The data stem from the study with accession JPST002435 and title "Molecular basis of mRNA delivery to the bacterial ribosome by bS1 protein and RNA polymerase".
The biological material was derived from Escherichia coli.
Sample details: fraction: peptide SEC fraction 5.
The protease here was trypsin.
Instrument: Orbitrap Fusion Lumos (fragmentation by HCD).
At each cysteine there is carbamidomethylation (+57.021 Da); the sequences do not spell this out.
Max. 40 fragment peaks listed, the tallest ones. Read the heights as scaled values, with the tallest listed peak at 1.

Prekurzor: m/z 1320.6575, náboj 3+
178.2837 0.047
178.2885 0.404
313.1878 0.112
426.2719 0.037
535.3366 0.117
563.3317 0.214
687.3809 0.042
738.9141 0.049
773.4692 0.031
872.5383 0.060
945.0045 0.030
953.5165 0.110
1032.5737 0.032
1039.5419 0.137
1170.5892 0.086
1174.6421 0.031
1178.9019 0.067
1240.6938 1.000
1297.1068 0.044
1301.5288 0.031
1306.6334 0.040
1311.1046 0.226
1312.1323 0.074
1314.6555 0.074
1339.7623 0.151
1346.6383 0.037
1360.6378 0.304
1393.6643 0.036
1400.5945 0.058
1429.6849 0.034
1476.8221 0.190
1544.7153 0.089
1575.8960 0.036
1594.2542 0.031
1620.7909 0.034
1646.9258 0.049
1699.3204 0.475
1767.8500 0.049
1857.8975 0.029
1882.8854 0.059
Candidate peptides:
* AIQLHPLVCAAYN(-17.03)ADFDGDQMAVHVPLTLEAQLEAR, 0.70
* something else, 0.30
Assigned peaks: b3 = 313.1878, b4 = 426.2719, a5 = 535.3366, b5 = 563.3317, y6 = 687.3809, y13 2+ = 738.9141, b7 = 773.4692, b8 = 872.5383, y17-NH3 2+ = 945.0045, y17 2+ = 953.5165, b9 = 1032.5737, y19 2+ = 1039.5419, y21 2+ = 1170.5892, b11 = 1174.6421, y11 = 1240.6938, b24 2+ = 1311.1046, y24 2+ = 1312.1323, prec-H2O 3+ = 1314.6555, y12 = 1339.7623, b25 2+ = 1360.6378, y25 2+ = 1393.6643, y13 = 1476.8221, y28 2+ = 1544.7153, y14 = 1575.8960, y29 2+ = 1594.2542, b15 = 1620.7909, y15 = 1646.9258, y31 2+ = 1699.3204, b16 = 1767.8500, b34 2+ = 1857.8975, b17 = 1882.8854